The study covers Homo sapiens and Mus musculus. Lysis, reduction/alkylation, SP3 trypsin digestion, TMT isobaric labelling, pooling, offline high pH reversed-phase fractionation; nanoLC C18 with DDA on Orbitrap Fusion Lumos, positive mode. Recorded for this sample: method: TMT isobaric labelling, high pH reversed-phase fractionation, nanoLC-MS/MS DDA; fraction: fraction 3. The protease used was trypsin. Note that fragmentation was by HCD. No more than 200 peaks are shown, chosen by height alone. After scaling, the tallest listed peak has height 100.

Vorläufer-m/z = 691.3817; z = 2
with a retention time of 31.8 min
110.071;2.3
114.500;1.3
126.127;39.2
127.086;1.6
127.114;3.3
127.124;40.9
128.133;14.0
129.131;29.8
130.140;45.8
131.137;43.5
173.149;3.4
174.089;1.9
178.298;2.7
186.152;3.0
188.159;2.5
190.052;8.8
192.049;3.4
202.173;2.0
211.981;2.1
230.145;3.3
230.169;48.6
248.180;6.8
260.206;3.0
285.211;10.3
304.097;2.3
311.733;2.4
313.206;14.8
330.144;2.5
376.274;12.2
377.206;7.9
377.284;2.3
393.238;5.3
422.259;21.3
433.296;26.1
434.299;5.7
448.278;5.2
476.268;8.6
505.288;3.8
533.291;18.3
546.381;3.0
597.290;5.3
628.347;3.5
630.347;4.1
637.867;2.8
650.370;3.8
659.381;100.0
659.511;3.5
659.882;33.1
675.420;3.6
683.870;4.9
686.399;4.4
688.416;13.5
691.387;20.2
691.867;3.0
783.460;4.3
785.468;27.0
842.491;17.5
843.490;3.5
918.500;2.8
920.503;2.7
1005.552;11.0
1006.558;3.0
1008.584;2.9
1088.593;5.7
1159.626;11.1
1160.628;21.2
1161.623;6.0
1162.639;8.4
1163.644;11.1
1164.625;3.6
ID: (+229.16)-M(+15.99)YGPPGTGK(+229.16)
Estimated confidence: 0.99
Competing matches: -
PTMs: a TMT 6/10/11-plex tag on the N-terminus, oxidation on M1 and a TMT 6/10/11-plex tag on K9
Calculated mass: 1380.7477 Da
Error: +0.8 ppm
Share of listed intensity explained: 69%
Cleavages seen: 6 of 8
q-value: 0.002
Precursor neutral mass: 1380.749 Da
Specificity: one end was not made by the enzyme
Order not shown by the fragments: P5-T7
What each peak is:
mz,ion
659.381,parent-CH4SO^2
230.169,whole tag
130.140,reporter ion
131.137,reporter ion
127.124,reporter ion
126.127,reporter ion
659.882,parent-CH4SO^2 13C
129.131,reporter ion
785.468,y6
433.296,y2
533.291,b3-CH4SO
842.491,y7
128.133,reporter ion
688.416,y5
376.274,y1
1005.552,y8
476.268,b2-CH4SO
377.206,b1
434.299,y2 13C
393.238,y6^2
597.290,b3
630.347,b4-CH4SO
843.490,y7 13C
1006.558,y8 13C